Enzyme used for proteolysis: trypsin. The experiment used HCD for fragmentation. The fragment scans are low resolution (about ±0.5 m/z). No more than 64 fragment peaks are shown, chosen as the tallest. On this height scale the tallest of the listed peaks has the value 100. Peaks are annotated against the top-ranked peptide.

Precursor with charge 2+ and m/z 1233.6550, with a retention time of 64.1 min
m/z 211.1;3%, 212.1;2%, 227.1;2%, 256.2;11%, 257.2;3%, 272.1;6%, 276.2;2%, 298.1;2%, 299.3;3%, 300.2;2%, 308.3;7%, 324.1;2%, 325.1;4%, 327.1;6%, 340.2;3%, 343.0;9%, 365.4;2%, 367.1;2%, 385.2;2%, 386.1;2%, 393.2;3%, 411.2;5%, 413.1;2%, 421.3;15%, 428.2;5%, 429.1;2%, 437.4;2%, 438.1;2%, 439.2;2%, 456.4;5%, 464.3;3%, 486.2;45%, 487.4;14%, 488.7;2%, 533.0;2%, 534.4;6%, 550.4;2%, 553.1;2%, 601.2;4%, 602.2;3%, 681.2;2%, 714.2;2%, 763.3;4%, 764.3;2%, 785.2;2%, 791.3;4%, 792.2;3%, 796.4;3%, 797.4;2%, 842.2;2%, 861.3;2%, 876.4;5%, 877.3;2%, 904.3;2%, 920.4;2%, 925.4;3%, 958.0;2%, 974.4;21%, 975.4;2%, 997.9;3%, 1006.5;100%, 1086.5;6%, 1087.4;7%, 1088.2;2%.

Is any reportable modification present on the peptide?
Yes, specifically oxidation on M11.

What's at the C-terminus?
Arginine, written R.

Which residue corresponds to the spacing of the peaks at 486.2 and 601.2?
With a residue mass of 115.0, aspartate (D) matches the gap of 115.0.

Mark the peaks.
276.2 is y2 +TR | 486.2 is y4 +PI | 601.2 is y5 +D | 714.2 is y6 +L | 1086.5 is y10 | 1006.5 is y18 2+ | 256.2 is b3 +ALA | 327.1 is b4 +A | 763.3 is b8 | 876.4 is b9 +I | 428.2 is a5 | 487.4 is y4 isotope | 764.3 is b8 isotope | 877.3 is b9 isotope

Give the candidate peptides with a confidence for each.
#1 ALAAEPPLILM[Oxidation]DEPFGALDPITR (0.99)

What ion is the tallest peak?
mz=1006.5; ion=y18 2+; description=the last 18 residues (PPLILMDEPFGALDPITR), charge 2+